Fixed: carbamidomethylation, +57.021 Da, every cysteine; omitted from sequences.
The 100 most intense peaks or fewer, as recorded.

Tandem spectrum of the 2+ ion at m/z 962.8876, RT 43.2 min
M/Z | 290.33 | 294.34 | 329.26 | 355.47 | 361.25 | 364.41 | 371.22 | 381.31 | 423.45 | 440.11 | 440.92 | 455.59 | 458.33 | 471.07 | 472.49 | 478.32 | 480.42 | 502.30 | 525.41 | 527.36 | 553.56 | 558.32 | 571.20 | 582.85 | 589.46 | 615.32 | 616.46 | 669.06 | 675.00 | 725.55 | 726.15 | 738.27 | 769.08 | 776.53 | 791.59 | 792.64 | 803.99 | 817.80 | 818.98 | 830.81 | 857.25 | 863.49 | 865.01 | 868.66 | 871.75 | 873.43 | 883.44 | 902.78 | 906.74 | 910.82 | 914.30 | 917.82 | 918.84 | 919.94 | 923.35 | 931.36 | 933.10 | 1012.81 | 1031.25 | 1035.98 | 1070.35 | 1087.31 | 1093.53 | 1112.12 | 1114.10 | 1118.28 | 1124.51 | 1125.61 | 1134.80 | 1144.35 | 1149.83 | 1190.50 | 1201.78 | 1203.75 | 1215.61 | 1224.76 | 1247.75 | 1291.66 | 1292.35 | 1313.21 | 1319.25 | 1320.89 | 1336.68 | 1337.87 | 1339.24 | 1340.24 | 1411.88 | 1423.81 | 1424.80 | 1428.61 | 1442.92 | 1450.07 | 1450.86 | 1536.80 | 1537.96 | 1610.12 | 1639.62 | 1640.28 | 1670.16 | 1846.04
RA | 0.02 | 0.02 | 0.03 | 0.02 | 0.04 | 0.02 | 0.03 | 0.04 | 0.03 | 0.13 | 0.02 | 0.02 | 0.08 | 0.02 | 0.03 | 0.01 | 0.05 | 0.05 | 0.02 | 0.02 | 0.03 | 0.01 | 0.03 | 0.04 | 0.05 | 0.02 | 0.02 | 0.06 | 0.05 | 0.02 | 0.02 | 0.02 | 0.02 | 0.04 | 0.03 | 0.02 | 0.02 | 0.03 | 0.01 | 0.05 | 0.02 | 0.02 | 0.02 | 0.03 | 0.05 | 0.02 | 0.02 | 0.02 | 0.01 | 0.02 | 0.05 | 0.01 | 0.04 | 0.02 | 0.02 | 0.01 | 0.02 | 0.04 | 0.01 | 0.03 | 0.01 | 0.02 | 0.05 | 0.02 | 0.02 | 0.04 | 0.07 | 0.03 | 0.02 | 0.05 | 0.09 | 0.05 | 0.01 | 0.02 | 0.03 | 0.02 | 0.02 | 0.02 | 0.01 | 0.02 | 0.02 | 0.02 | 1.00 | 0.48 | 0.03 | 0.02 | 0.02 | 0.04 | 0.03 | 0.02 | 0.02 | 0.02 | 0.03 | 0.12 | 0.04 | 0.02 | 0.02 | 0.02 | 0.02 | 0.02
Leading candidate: ECVSLPDCTSCNPEEK
Estimated confidence: confident
Monoisotopic mass: 1923.7649 Da | Precursor error: -2.2 ppm | Share of listed intensity explained: 52% | Cleavages seen: 5 of 15 | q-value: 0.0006
Ions assigned:
361.25: a_3
371.22: b_3-18
458.33: b_4-18
502.30: y_4
589.46: b_5
669.06: y_11^2+
769.08: y_13^2+
776.53: y_6
1124.51: y_9
1125.61: y_9 M+1
1149.83: b_10
1336.68: y_11
1337.87: y_11 M+1
1423.81: b_12
1424.80: b_12 M+1
1536.80: y_13
1537.96: y_13 M+1

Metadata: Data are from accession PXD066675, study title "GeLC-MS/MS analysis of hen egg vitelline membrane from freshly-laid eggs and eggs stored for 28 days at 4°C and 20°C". The sample under study is from Gallus gallus. Recorded for this sample: strain: Lohmann Tradition laying hens; material: egg vitelline membrane; time: 28 days storage; treatment: storage at 4 °C. The protease here was trypsin. Instrument of acquisition: LTQ Orbitrap Velos. Fragments were measured at unit resolution, so match them within 0.5 m/z.